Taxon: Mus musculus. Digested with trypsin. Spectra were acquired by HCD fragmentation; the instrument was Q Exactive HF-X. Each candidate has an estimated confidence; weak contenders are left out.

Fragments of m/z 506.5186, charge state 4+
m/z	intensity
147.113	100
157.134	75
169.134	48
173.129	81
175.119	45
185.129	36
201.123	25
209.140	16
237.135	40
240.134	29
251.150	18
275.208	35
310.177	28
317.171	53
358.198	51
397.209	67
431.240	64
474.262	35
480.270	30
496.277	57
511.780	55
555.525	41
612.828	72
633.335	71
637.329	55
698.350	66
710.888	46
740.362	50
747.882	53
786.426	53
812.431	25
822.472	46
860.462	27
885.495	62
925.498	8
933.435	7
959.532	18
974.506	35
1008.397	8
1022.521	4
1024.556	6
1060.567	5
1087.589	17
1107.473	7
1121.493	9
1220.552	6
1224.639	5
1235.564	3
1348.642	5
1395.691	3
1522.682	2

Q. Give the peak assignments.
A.
147.113  y1
157.134  a2
185.129  b2
251.150  y6^3+
275.208  y2
480.270  y8^2+
637.329  y17^3+
698.350  y12^2+
747.882  y13^2+
822.472  y7
959.532  y8
1395.691  y12

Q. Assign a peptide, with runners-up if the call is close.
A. LASEKVGDYTHAAEYLKK (prob. 99%)